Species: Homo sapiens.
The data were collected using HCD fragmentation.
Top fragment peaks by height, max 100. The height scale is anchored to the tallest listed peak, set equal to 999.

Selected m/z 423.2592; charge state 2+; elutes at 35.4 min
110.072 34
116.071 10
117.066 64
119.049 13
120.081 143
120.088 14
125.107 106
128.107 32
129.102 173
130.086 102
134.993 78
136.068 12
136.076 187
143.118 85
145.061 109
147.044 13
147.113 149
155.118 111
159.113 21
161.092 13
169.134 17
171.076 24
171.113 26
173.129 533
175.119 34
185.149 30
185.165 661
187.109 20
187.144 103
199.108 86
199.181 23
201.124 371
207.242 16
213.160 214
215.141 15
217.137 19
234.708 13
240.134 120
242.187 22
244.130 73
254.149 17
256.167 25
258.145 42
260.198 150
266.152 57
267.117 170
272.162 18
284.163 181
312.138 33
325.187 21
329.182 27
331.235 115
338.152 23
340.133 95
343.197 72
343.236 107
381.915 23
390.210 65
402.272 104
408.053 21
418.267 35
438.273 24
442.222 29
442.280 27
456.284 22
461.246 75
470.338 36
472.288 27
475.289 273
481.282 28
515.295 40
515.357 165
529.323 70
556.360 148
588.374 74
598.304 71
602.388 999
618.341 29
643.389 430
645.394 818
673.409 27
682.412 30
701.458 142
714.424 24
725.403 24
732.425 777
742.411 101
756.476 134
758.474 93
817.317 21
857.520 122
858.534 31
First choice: LSGLGSALK
Certainty: 99%
Modifications: none; Share of listed intensity explained: 37%; Protein match: Very long-chain specific acyl-CoA dehydrogenase, mitochondrial (ACADVL, P49748); Protein positions: 484-492; Protein's organism: Homo sapiens; Residues whose order the peaks leave open: none
Matched peaks: [(147.11, "y1"), (260.20, "y2"), (331.24, "y3"), (418.27, "y4"), (475.29, "y5"), (588.37, "y6"), (645.39, "y7"), (732.43, "y8"), (201.12, "b2"), (258.15, "b3"), (129.10, "y1-H2O"), (130.09, "y1-NH3"), (242.19, "y2-H2O"), (240.13, "b3-H2O"), (173.13, "a2"), (254.15, "SAL-H2O internal"), (272.16, "SAL internal"), (329.18, "LGSA internal")]